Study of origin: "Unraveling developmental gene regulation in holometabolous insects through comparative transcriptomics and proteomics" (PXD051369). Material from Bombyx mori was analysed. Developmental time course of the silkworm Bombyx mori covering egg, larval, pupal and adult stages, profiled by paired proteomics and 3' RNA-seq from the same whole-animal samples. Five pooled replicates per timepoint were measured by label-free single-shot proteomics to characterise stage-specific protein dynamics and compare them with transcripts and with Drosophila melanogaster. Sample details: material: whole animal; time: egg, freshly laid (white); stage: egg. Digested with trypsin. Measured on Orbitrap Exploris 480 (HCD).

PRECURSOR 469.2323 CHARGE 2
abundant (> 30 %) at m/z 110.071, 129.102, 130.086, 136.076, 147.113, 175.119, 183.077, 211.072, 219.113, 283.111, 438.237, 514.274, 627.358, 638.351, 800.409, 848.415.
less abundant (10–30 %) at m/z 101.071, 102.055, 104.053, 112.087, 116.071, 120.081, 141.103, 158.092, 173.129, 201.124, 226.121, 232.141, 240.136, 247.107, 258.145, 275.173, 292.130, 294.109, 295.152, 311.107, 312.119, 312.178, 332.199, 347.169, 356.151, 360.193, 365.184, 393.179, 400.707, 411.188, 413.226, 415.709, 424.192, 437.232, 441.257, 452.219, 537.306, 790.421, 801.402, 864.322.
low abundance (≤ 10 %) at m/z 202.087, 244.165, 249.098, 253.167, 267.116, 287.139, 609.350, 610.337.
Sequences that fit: {"M[Oxidation]YLTTHR": "99%"}
Error: +1.4 ppm
Measured neutral mass: 936.450 Da
Residues the ladder does not order: none
Ion assignments:
ion	m/z
Imm-M	104.053
Imm-H	110.071
Imm-R-NH3	112.087
Imm-Y	136.076
y1-NH3	158.092
y1	175.119
b2-CH4SO	247.107
a2	283.111
y2-NH3	295.152
b2	311.107
y2	312.178
b3-CH4SO	360.193
y3	413.226
b3	424.192
parent-CH4SO++	437.232
y4	514.274
y5-H2O	609.350
y5-NH3	610.337
y5	627.358
y6	790.421